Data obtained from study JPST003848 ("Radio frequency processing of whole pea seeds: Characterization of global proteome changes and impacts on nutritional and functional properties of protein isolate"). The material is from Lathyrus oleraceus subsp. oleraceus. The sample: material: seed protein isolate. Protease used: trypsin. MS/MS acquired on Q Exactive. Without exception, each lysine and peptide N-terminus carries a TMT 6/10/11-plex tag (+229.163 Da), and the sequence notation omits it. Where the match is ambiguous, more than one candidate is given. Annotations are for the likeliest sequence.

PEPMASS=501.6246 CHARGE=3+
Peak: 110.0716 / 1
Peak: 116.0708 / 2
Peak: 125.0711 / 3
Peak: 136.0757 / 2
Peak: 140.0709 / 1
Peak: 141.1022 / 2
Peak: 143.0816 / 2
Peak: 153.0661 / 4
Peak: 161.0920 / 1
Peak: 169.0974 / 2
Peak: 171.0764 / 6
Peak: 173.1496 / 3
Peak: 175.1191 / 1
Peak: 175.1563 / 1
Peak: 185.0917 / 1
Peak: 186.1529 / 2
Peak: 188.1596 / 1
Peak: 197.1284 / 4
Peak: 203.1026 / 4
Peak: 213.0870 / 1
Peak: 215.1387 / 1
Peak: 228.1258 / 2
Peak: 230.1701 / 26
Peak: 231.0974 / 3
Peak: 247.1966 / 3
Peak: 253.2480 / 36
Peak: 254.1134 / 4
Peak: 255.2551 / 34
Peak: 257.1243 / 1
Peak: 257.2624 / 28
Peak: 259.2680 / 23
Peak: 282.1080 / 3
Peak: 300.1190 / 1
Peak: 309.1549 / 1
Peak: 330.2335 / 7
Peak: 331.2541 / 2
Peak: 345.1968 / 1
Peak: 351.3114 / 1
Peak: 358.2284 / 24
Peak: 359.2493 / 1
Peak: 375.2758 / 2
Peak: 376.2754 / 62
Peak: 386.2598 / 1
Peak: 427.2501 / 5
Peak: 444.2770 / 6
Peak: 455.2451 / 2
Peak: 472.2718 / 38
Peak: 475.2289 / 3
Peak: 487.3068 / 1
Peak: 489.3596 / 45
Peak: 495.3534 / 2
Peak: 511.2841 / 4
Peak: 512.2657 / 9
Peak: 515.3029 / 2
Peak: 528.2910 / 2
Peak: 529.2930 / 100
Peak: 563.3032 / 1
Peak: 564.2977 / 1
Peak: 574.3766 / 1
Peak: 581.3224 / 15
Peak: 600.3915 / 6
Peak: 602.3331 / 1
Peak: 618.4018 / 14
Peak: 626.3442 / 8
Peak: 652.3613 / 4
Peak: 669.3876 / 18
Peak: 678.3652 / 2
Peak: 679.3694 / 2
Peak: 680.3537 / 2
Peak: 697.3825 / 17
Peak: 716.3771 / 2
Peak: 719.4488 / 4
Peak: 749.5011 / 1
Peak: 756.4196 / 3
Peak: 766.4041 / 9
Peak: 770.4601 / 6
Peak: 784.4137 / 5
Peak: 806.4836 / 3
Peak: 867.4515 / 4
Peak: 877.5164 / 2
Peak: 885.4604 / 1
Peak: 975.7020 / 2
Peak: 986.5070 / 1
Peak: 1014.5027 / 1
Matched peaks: 376.2754 (y1) | 489.3596 (y2) | 618.4018 (y3) | 719.4488 (y4) | 806.4836 (y5) | 877.5164 (y6) | 358.2284 (b1) | 472.2718 (b2) | 529.2930 (b3) | 626.3442 (b4) | 697.3825 (b5) | 784.4137 (b6) | 885.4604 (b7) | 1014.5027 (b8) | 359.2493 (y1-NH3) | 600.3915 (y3-H2O) | 455.2451 (b2-NH3) | 511.2841 (b3-H2O) | 512.2657 (b3-NH3) | 679.3694 (b5-H2O) | 680.3537 (b5-NH3) | 766.4041 (b6-H2O) | 867.4515 (b7-H2O) | 330.2335 (a1) | 444.2770 (a2) | 669.3876 (a5) | 756.4196 (a6) | 986.5070 (a8) | 141.1022 (internal PA-CO) | 169.0974 (internal PA) | 203.1026 (internal TE-CO) | 213.0870 (internal TE-H2O) | 231.0974 (internal TE) | 230.1701 (cleaved tag)
Matches:
1. QNGPASTEIK | very strong
Elemental formula: C59[13C]8H113N15[15N]2O21; Monoisotopic mass: 1501.8506 Da; Explained intensity: 66%; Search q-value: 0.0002; Neutral mass: 1501.852 Da